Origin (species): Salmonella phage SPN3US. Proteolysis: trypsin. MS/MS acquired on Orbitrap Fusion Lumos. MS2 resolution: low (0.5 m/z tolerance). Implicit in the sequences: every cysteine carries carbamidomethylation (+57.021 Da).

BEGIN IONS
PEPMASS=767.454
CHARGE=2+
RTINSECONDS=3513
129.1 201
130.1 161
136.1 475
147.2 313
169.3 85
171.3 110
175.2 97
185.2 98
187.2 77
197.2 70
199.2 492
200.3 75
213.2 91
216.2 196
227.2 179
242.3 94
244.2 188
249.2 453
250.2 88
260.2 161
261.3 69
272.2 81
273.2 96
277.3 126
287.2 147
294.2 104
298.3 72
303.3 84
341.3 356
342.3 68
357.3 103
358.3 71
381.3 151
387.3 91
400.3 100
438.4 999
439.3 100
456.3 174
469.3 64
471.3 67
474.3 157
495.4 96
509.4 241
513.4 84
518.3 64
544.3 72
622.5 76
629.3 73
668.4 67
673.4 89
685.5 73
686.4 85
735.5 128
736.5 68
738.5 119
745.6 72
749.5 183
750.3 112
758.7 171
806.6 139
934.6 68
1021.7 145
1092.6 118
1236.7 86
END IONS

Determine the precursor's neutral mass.
1532.893 Da, the result of (m/z minus 1.00728) times 2.

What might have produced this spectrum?
- LISQASQALIAPPPK (confidence 99%)

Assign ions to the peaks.
y(4) (438.4), a(2) (199.2), y(3) (341.3), y(1) (147.2), y(5) (509.4), y(1)-H2O (129.1), y(2) (244.2), b(2) (227.2), precursor-H2O++ (758.7), y(10) (1021.7), y(8) (806.6), y(7) (735.5), y(11) (1092.6), y(4) 13C (439.3), b(5)-H2O (495.4), b(5) (513.4), y(6) (622.5), y(7) 13C (736.5), y(9) (934.6)